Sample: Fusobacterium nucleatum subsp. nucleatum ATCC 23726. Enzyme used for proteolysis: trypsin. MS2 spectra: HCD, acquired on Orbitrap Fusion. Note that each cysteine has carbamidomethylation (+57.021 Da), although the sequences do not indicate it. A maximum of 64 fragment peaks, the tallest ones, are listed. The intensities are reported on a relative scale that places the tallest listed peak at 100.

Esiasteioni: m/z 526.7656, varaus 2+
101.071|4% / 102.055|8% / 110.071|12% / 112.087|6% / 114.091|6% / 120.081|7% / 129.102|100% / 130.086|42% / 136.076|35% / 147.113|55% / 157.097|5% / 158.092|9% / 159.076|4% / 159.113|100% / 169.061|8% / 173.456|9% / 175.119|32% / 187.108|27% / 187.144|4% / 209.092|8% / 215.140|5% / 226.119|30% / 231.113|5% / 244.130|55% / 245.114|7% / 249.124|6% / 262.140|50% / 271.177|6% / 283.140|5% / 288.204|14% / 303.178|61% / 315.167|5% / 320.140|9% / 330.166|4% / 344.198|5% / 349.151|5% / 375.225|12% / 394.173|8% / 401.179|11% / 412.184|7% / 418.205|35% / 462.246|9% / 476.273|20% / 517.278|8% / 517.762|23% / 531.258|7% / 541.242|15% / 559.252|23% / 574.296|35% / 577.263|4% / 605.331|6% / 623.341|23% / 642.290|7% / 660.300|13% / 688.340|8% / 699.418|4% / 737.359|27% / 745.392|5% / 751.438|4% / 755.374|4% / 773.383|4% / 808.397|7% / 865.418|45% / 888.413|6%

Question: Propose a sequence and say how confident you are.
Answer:
1. EGDKFTLDK 0.99

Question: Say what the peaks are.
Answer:
* 129.102 = y1-H2O
* 244.130 = y2-H2O
* 147.113 = y1
* 262.140 = y2
* 130.086 = y1-NH3
* 559.252 = b5-H2O
* 623.341 = y5
* 517.762 = prec-H2O²⁺
* 476.273 = y4
* 660.300 = b6-H2O
* 375.225 = y3
* 462.246 = y8²⁺
* 169.061 = b2-H2O
* 102.055 = a1
* 412.184 = b4-H2O
* 120.081 = imm. F
* 245.114 = y2-NH3
* 605.331 = y5-H2O
* 888.413 = b8-H2O
* 751.438 = y6
* 577.263 = b5
* 773.383 = b7-H2O
* 330.166 = internal-TLD
* 159.076 = a2

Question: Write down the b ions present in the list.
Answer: b5.

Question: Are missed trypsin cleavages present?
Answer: Cleavage was missed after K4, for a total of 1.

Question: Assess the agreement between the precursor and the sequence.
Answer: Compared with the calculated m/z (526.7666), the error amounts to -1.8 ppm.